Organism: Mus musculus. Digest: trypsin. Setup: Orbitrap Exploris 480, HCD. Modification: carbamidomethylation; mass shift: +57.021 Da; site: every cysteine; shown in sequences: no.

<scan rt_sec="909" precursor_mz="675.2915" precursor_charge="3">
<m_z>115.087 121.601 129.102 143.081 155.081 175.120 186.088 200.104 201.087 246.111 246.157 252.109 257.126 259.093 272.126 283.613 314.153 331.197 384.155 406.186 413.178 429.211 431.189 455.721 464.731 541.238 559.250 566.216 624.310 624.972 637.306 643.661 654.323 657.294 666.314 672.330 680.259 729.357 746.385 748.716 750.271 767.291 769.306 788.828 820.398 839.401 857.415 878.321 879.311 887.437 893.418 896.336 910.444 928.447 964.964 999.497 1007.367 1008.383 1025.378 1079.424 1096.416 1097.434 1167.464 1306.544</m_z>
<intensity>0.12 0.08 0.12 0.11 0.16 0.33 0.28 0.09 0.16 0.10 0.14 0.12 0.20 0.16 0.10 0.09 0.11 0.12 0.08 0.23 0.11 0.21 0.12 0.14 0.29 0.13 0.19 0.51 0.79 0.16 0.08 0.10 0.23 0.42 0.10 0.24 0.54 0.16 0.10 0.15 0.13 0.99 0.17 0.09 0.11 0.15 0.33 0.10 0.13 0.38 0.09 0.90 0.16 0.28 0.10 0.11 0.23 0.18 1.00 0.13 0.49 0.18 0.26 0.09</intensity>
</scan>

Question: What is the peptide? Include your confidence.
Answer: SGTGQQLGQAAEESNCCAR
Estimated probability: 99%

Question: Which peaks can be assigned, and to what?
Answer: [(115.09, "int AA-CO"), (143.08, "int AA"), (175.12, "y1+"), (186.09, "int GQ"), (200.10, "int QA"), (201.09, "int AE"), (246.11, "b3+"), (246.16, "y2+"), (257.13, "int QQ"), (259.09, "int EE"), (272.13, "int AAE"), (283.61, "y4++"), (384.16, "y6++"), (406.19, "y3+"), (413.18, "b5-H2O+"), (431.19, "b5+"), (541.24, "b6-H2O+"), (559.25, "b6+"), (566.22, "y4+"), (654.32, "b7-H2O+"), (672.33, "b7+"), (680.26, "y5+"), (729.36, "b8+"), (750.27, "y6-NH3+"), (767.29, "y6+"), (788.83, "y14-NH3++"), (839.40, "b9-H2O+"), (857.42, "b9+"), (878.32, "y7-H2O+"), (879.31, "y7-NH3+"), (896.34, "y7+"), (910.44, "b10-H2O+"), (928.45, "b10+"), (999.50, "b11+"), (1007.37, "y8-H2O+"), (1025.38, "y8+"), (1096.42, "y9+"), (1167.46, "y10+")]

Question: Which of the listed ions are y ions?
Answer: y1, y2, y3, y4, y5, y6, y7, y8, y9 and y10.

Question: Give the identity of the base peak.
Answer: At m/z 1025.378 the ion is y8+, which denotes the last 8 residues (EESNCCAR), charge 1+.

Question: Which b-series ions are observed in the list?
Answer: b3, b5, b6, b7, b8, b9, b10 and b11.

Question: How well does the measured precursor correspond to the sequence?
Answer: Computed m/z 675.2901, giving +2.1 ppm error.